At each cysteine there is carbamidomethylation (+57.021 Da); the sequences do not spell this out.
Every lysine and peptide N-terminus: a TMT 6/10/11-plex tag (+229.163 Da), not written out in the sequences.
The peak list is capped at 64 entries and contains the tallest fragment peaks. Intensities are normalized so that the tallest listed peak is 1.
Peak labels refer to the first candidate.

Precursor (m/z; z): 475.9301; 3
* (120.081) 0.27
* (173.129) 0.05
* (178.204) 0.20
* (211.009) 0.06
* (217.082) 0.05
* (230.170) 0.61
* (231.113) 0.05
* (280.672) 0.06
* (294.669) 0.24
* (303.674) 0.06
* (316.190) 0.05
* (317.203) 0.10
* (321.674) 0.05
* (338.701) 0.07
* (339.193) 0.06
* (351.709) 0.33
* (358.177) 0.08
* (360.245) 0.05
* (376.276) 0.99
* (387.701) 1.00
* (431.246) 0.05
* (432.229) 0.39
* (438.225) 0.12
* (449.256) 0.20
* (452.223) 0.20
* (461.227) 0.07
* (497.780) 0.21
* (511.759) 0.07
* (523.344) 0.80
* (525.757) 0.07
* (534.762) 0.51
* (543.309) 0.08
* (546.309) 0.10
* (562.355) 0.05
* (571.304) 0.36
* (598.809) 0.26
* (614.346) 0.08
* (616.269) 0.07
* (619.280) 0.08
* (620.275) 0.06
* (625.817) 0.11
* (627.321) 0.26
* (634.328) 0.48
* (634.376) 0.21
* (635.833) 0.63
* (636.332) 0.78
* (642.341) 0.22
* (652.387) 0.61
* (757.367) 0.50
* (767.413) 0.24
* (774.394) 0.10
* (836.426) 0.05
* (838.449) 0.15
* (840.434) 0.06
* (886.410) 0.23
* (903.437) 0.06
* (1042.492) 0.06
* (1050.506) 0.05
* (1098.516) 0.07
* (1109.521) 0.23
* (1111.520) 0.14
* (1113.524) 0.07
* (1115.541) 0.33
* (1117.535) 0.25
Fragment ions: 376.276 [y1]; 523.344 [y2]; 652.387 [y3]; 767.413 [y4]; 838.449 [y5]; 497.780 [y6^2]; 317.203 [b1]; 432.229 [b2]; 294.669 [b3^2]; 774.394 [b5]; 387.701 [b5^2]; 903.437 [b6]; 452.223 [b6^2]; 1050.506 [b7]; 525.757 [b7^2]; 634.376 [y3-H2O]; 571.304 [b3-NH3]; 642.341 [b4-NH3]; 321.674 [b4-NH3^2]; 757.367 [b5-NH3]; 886.410 [b6-NH3]; 120.081 [imm(F)]; 230.170 [whole tag]
Possible sequences:
1. SDRADEFK - near certain, 99%
Chemical formula: C56[13C]8H102N14[15N]2O20; Monoisotopic mass: 1424.7665 Da; Mass error: +1.4 ppm; Matched intensity: 54%; Bond coverage: 7 of 7; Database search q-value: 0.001; Protein's organism: Mus musculus; Measured neutral mass: 1424.768 Da; Stretches of unproven order: none

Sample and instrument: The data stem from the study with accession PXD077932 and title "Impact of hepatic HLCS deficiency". The sample was taken from Mus musculus. The sample: run type: fraction series; material: liver; genotype: Hlcs floxed; time: 24 h fasted; tmt mix: eGFP-injected control and iCre-injected Hlcs liver knockout; fraction: 20. Digestion protease: trypsin. Acquired on Orbitrap Fusion Lumos with HCD.